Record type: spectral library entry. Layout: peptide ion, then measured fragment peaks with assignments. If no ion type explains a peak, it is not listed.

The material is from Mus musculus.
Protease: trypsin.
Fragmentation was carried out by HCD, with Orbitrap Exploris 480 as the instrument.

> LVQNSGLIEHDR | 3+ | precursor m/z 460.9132
(175.119,19) y1
(185.165,100) a2
(213.160,32) b2
(427.204,15) y3
(463.741,13) y8^2
(520.760,20) y9^2
(556.246,30) y4
(575.784,52) y10-H2O^2
(576.278,100) y10-NH3^2
(584.787,37) y10^2
(634.321,22) y11^2
(669.332,28) y5
(839.440,14) y7
(926.472,16) y8
Match probability: 0.99

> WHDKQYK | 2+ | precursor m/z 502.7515
(110.071,6) H immonium
(129.102,47) y1-H2O
(130.085,11) y1-NH3
(136.075,5) Y immonium
(147.112,26) y1
(159.091,22) W immonium
(310.174,7) y2
(324.143,27) b2
(400.704,6) y6-H2O^2
(409.710,56) y6^2
(493.742,23) prec-H2O^2
(494.235,100) prec-NH3^2
(566.325,5) y4
(681.355,41) y5
(818.413,20) y6
(841.358,6) b6-NH3
(858.383,13) b6
Match probability: 0.99

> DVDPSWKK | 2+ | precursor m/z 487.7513
(129.101,5) y1-H2O
(130.086,3) y1-NH3
(147.112,10) y1
(187.107,100) a2
(215.102,52) b2
(275.207,4) y2
(312.119,2) b3-H2O
(314.182,2) y5-H2O^2
(315.181,3) internal-WK
(323.189,23) y5^2
(330.129,25) b3
(380.702,19) y6^2
(430.237,10) y7^2
(461.283,3) y3
(478.741,4) prec-H2O^2
(499.265,4) internal-PSWK
(548.315,4) y4
(627.361,3) y5-H2O
(645.371,92) y5
(760.398,68) y6
Match probability: 0.99

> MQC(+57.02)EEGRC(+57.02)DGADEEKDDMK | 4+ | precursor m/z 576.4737
(243.079,10) b2-NH3
(260.106,25) b2
(278.152,52) y2
(374.169,4) y6-H2O^2
(383.175,4) y6^2
(420.136,4) b3
(438.687,3) y7-H2O^2
(447.695,4) y7^2
(542.553,6) y14^3
(543.708,5) y18^4
(543.962,4) y18^4 iso1
(569.238,5) y10^2
(572.214,15) prec-NH3^4
(572.463,14) prec-NH3^4 iso1
(585.568,5) y15^3
(628.582,11) y16^3
(675.913,26) b17^3
(681.926,100) y17^3
(705.246,4) b12^2
(724.612,25) y18^3
(877.853,5) y15^2
(942.369,4) y16^2
Match probability: 0.99